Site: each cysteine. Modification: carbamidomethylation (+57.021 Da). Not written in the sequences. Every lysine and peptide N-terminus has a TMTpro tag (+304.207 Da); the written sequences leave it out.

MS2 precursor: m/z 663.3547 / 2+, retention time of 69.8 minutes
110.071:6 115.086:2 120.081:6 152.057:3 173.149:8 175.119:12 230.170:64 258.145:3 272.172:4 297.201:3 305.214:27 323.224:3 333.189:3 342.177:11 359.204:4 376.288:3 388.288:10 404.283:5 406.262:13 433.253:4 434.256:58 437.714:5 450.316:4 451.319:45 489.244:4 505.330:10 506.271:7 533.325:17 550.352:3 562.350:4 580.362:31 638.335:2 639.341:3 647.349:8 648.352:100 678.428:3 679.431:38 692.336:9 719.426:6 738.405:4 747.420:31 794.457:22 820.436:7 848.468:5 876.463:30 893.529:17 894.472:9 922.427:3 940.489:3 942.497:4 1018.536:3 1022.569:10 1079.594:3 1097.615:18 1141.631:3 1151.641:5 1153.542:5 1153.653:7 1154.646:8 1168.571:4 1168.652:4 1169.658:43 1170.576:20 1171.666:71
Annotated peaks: {"175.119": "y1 +R", "359.204": "y3 +PS", "506.271": "y4 +F", "692.336": "y6 +GE", "922.427": "y8 +TE", "404.283": "b1 +V", "505.330": "b2 +T", "820.436": "b5 +EGE", "342.177": "y3-NH3", "489.244": "y4-NH3", "376.288": "a1", "120.081": "immonium F", "305.214": "cleaved tag"}
Suggested sequence: VTEGEFPSR (0.90)
Modified residues: only the fixed ones; Formula: C52[13C]7H93N13[15N]2O19; Calculated mass: 1324.6948 Da; Precursor error: +0.1 ppm; Matched intensity: 12%; Bond coverage: 6 of 8; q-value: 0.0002; From protein: F-box DNA helicase 1 (FBH1, Q8NFZ0); Residues the ladder does not order: G4-E5, P7-S8

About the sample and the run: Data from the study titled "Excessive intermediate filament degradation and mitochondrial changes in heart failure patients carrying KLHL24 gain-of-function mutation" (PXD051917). Sample: Homo sapiens. Proteolysis was carried out with trypsin. MS2 spectra: HCD, acquired on Orbitrap Exploris 480.